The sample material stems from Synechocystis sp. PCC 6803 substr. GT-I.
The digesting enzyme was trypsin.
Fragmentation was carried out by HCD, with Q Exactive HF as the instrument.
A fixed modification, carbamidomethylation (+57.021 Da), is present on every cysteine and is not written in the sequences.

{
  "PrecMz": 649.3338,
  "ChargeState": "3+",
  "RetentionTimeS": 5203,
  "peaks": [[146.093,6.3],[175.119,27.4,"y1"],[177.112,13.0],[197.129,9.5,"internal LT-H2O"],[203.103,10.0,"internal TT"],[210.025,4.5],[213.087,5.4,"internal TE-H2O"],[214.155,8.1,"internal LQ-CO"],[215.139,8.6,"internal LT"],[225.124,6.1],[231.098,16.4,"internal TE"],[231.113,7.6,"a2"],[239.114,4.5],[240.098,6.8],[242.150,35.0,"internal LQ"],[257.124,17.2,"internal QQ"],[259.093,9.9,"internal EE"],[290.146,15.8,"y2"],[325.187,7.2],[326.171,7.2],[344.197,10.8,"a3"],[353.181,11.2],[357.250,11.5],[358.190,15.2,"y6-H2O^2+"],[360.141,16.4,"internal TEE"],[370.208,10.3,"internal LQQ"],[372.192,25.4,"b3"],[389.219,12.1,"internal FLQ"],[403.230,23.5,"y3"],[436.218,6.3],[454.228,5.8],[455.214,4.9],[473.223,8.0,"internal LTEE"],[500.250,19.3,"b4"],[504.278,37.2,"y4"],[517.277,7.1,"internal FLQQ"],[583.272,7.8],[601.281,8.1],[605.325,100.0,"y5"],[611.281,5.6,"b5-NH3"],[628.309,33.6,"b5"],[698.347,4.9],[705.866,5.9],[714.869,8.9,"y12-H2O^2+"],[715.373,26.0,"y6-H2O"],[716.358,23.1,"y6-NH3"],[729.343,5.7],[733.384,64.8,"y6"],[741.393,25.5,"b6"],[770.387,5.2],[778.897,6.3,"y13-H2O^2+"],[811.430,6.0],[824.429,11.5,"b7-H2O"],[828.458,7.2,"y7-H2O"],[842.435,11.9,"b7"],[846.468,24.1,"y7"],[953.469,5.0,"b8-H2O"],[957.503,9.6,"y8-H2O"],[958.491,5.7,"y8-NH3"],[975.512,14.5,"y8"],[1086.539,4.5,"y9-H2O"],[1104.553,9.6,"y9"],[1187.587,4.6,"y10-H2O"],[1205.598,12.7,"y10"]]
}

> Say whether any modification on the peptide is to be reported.
Yes, the peptide carries cyclisation to pyroglutamate on the N-terminus.

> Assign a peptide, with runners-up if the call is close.
(-17.03)-QFLQQLTEELQTTLDR
Confidence in the match: near certain

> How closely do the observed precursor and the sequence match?
With a calculated m/z of 649.3337, the error comes to +0.2 ppm.

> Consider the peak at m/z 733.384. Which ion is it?
m/z 733.384 is assigned as y6, that is, the last 6 residues (QTTLDR), charge 1+.

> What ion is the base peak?
m/z 605.325 represents y5, namely the last 5 residues (TTLDR), charge 1+.